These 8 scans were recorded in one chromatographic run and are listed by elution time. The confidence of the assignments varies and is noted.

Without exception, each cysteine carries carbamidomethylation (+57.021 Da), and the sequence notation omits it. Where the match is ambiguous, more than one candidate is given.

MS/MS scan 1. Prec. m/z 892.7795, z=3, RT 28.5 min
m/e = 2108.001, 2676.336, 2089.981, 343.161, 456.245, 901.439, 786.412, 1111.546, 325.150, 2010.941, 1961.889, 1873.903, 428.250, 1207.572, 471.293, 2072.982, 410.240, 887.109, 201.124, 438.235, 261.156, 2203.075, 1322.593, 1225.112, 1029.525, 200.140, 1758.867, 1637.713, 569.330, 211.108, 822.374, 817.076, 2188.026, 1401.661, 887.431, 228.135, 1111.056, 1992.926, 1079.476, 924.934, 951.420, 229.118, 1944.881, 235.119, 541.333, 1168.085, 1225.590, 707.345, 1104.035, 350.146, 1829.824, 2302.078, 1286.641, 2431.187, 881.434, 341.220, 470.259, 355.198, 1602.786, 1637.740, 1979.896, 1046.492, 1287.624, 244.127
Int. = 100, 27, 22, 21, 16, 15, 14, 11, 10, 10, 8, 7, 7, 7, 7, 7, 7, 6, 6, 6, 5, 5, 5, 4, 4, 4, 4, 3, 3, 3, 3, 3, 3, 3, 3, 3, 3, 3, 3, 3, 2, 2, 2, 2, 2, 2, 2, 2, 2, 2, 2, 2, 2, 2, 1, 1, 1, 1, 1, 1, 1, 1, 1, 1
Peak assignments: 261.16: y2 +NK; 471.29: y4 +PL; 786.41: y7 +SNN; 901.44: y8 +N[Deamidated]; 1029.53: y9 +K; 1286.64: y11 +EQ; 1401.66: y12 +D; 1758.87: y15 +TQK; 1873.90: y16 +D; 2010.94: y17 +H; 2108.00: y18 +P; 1111.06: y19++ +L; 229.12: b2 +EV; 343.16: b3 +N; 456.25: b4 +I; 569.33: b5 +L; 1046.49: b18++; 244.13: y2-NH3; 1992.93: y17-H2O; 2089.98: y18-H2O; 2203.08: y19-H2O; 2431.19: y21-NH3; 211.11: b2-H2O; 325.15: b3-H2O; 438.24: b4-H2O; 2188.03: b19-H2O; 201.12: a2; 428.25: a4; 541.33: a5; 887.11: prec-NH3+++; 2676.34: prec; 200.14: NI-CO internal; 228.14: NI internal; 235.12: PH internal; 341.22: NIL internal; 350.15: PHD internal; 707.35: PHDTQK internal
Peptide: EVNILPHDTQKDEQKN[Deamidated]SNNPLNK (fairly high, 95%)

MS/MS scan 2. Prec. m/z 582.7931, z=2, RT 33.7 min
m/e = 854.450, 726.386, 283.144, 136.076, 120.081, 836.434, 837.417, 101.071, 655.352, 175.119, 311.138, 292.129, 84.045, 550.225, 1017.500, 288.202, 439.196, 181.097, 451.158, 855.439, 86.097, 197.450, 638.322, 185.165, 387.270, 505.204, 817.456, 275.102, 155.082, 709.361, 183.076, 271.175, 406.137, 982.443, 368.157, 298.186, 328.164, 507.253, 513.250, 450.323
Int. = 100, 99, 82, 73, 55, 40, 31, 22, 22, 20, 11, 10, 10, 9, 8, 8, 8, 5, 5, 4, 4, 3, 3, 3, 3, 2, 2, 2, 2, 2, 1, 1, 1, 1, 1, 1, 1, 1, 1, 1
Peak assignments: 175.12: y1 +R; 288.20: y2 +L; 387.27: y3 +V; 655.35: y6 +D[Dehydrated]GN; 726.39: y7 +A; 854.45: y8 +Q; 1017.50: y9 +Y; 311.14: b2 +FY; 439.20: b3 +Q; 271.18: y2-NH3; 638.32: y6-NH3; 709.36: y7-NH3; 836.43: y8-H2O; 837.42: y8-NH3; 283.14: a2; 292.13: YQ internal; 368.16: D[Dehydrated]GNV internal; 84.05: immonium Q-NH3; 86.10: immonium L/I; 101.07: immonium Q; 120.08: immonium F; 136.08: immonium Y
Peptide: FYQAD[Dehydrated]GNVLR (fairly high, 85%)

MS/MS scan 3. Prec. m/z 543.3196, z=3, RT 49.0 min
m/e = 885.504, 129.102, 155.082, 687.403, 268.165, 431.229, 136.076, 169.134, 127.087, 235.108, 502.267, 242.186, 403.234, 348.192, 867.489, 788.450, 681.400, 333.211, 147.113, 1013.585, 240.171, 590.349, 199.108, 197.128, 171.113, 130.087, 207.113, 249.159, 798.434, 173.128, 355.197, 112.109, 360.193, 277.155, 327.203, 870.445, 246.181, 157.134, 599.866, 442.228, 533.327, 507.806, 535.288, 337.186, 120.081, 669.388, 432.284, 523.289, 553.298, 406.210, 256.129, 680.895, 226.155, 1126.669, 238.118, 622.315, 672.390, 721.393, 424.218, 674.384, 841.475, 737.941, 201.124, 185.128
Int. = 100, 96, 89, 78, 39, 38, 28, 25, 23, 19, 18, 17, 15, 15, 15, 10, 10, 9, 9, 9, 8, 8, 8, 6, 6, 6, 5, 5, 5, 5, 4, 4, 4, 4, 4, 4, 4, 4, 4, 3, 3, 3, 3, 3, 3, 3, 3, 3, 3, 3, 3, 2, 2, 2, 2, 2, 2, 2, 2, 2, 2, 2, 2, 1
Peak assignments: 147.11: y1 +K; 246.18: y2 +V; 333.21: y3 +S; 432.28: y4 +V; 533.33: y5 +T; 590.35: y6 +G; 687.40: y7 +P; 788.45: y8 +T; 885.50: y9 +P; 680.90: y13++; 155.08: b2 +[Delta:H(2)C(2)]-AG; 268.17: b3 +L; 431.23: b4 +Y; 502.27: b5 +A; 129.10: y1-H2O; 130.09: y1-NH3; 669.39: y7-H2O; 867.49: y9-H2O; 127.09: a2; 240.17: a3; 403.23: a4; 157.13: AL-CO internal; 171.11: GL internal; 173.13: TV-CO internal; 185.13: AL internal; 199.11: PT internal; 201.12: TV internal; 207.11: YA-CO internal; 226.16: KP internal; 235.11: YA internal; 238.12: TPG-H2O internal; 242.19: LK internal; 249.16: LY-CO internal; 256.13: TPG internal; 277.16: LY internal; 327.20: KPT internal; 348.19: LYA internal; 355.20: PGTV internal; 442.23: PGTVS internal; 553.30: PTPGTV internal; 136.08: immonium Y
Peptide: [Delta:H(2)C(2)]-AGLYALKPTPGTVSVK (fairly high, 90%)

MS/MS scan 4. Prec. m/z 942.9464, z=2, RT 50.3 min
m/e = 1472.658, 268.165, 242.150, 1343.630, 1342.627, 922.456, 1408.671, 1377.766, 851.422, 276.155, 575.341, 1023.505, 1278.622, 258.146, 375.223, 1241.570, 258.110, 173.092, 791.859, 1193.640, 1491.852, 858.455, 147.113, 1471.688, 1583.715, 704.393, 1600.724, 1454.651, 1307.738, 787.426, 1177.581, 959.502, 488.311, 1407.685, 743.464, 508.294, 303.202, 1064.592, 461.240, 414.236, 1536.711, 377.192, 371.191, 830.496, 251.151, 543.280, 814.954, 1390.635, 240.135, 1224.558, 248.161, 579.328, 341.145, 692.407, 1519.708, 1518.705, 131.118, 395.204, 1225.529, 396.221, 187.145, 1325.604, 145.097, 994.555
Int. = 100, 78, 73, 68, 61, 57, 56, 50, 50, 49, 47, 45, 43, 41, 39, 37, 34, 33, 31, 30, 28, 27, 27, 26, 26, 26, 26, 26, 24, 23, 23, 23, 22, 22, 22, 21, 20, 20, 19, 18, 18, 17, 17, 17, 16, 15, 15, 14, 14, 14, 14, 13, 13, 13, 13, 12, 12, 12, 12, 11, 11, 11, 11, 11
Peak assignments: 147.11: y1 +K; 276.16: y2 +E; 375.22: y3 +V; 488.31: y4 +L; 575.34: y5 +S; 704.39: y6 +E; 851.42: y7 +M[Oxidation]; 922.46: y8 +A; 1023.51: y9 +T; 1241.57: y10 +W[Dioxidation]; 1342.63: y11 +T; 1471.69: y12 +E; 173.09: b2 +AT; 414.24: b4 +IQ; 543.28: b5 +E; 258.15: y2-H2O; 787.43: y7-CH4SO; 858.46: y8-CH4SO; 959.50: y9-CH4SO; 1177.58: y10-CH4SO; 1224.56: y10-NH3; 1278.62: y11-CH4SO; 1325.60: y11-NH3; 1454.65: y12-NH3; 791.86: y13-NH3++; 268.17: b3-H2O; 396.22: b4-H2O; 145.10: a2; 242.15: IQ internal; 258.11: QE internal; 371.19: IQE internal; 1343.63: y11 iso1
Peptide: ATIQETW[Dioxidation]TAM[Oxidation]ESLVEK (fairly high, 90%)

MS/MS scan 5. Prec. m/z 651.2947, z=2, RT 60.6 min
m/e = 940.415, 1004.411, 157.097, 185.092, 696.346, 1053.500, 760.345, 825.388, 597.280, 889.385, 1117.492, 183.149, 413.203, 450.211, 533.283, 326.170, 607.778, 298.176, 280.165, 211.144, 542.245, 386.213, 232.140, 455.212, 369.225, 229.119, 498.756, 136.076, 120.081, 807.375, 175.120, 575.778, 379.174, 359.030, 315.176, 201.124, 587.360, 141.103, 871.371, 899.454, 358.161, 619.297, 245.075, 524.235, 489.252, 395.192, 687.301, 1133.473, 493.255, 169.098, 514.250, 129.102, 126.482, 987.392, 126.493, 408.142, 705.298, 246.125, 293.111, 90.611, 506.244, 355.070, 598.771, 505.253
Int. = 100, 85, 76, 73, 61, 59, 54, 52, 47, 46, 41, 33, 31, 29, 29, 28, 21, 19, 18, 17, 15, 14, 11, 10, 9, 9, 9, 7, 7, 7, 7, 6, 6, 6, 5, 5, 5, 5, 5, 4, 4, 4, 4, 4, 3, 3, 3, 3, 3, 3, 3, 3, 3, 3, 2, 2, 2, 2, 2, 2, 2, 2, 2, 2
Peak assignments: 175.12: y1 +R; 232.14: y2 +G; 379.17: y3 +M[Oxidation]; 450.21: y4 +A; 597.28: y5 +F; 760.35: y6 +Y; 889.39: y7 +E; 1004.41: y8 +D; 1117.49: y9 +L; 607.78: y10++ +P; 185.09: b2 +SP; 298.18: b3 +L; 413.20: b4 +D; 542.25: b5 +E; 315.18: y3-CH4SO; 386.21: y4-CH4SO; 533.28: y5-CH4SO; 696.35: y6-CH4SO; 825.39: y7-CH4SO; 871.37: y7-H2O; 940.42: y8-CH4SO; 987.39: y8-NH3; 1053.50: y9-CH4SO; 575.78: y10-CH4SO++; 598.77: y10-H2O++; 280.17: b3-H2O; 395.19: b4-H2O; 524.24: b5-H2O; 687.30: b6-H2O; 157.10: a2; 514.25: a5; 619.30: prec-CH4SO++; 183.15: PL-CO internal; 201.12: LD-CO internal; 211.14: PL internal; 229.12: LD internal; 245.08: DE internal; 293.11: EY internal; 326.17: PLD internal; 358.16: LDE internal; 408.14: DEY internal; 455.21: PLDE internal; 120.08: immonium F; 136.08: immonium Y
Peptide: SPLDEYFAM[Oxidation]GR (high, 99%)

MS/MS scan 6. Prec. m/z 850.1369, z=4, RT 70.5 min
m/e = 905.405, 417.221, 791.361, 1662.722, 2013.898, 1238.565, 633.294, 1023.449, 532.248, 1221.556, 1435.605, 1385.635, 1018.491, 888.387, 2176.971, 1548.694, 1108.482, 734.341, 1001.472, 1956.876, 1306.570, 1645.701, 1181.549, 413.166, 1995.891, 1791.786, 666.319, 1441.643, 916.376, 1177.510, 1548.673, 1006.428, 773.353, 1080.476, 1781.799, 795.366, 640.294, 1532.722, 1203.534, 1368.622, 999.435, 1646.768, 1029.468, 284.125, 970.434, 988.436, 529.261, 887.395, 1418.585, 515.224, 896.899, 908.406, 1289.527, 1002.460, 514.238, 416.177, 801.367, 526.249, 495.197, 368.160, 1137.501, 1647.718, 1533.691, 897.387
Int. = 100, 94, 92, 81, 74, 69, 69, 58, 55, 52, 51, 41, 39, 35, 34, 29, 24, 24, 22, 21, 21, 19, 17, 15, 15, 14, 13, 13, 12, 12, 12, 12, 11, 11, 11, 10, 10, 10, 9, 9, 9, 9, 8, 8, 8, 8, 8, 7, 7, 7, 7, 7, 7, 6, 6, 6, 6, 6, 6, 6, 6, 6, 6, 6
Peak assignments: none made
Peptide: not identified

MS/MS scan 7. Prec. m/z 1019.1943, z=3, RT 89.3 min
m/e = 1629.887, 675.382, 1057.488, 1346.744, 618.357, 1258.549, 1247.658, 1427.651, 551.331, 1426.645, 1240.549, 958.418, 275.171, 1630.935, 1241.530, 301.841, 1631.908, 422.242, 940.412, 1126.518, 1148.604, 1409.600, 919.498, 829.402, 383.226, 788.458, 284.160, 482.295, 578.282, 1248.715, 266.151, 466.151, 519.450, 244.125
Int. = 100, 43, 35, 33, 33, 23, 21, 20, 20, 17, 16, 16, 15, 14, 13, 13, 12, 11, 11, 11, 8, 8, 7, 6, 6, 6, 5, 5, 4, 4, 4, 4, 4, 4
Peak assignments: 275.17: y2 +KQ; 422.24: y3 +F; 618.36: y5 +PV; 675.38: y6 +G; 788.46: y7 +L; 919.50: y8 +M; 1148.60: y10 +QT; 1247.66: y11 +V; 1346.74: y12 +V; 1629.89: y15 +PSV; 958.42: b8; 1057.49: b9 +V; 1258.55: b11 +SN; 1426.65: b13 +PA; 940.41: b8-H2O; 1126.52: b10-H2O; 1240.55: b11-H2O; 1241.53: b11-NH3; 284.16: PSV internal; 383.23: PSVV internal; 482.30: PSVVV internal; 1427.65: b13 iso1
Peptide: QLHEESSFVSNPAPSVVVQTMLGPVFKQ (fairly high, 90%)

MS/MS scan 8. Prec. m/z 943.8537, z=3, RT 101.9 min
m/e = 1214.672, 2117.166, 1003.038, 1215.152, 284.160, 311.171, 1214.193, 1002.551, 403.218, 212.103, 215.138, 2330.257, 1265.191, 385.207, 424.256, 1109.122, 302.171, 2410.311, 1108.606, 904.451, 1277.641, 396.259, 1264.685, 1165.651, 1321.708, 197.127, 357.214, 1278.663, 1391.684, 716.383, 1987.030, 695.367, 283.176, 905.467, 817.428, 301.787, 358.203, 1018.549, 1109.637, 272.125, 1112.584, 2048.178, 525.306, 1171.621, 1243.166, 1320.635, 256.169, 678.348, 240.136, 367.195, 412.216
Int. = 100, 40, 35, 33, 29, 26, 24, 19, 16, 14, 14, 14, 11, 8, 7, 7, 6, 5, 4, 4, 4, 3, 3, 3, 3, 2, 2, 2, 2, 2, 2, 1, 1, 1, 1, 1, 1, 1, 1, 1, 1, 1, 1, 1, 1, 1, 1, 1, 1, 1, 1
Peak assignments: 716.38: y6; 817.43: y7 +T; 904.45: y8 +S; 1277.64: y11 +PYL; 1391.68: y12 +N; 1002.55: y17++; 2117.17: y18 +L; 1108.61: y19++ +V; 2330.26: y20 +N; 1165.65: y20++; 1214.19: y21++ +P; 1264.69: y22++ +T; 302.17: b3 +STL; 403.22: b4 +T; 1987.03: y17-NH3; 2410.31: y21-NH3; 284.16: b3-H2O; 385.21: b4-H2O; 695.37: b7-H2O; 311.17: PNV internal; 412.22: TPNV internal; 424.26: PNVL internal
Peptide: STLTPNVLPLFVRNPYLSTWLGNAR (fairly high, 90%)

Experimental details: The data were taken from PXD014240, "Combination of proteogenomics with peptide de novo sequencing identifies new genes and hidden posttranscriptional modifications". This sample is of Sordaria macrospora origin. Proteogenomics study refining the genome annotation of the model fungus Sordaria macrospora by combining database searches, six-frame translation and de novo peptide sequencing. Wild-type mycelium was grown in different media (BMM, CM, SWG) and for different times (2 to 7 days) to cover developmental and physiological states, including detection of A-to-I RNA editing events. Conditions of this sample: strain: R19027 (wild type); genotype: wild type; genome: PRJNA391581; material: mycelium; time: 7 days; medium: BMM liquid medium; method: trypsin digestion, pH 8. Proteolysis: trypsin.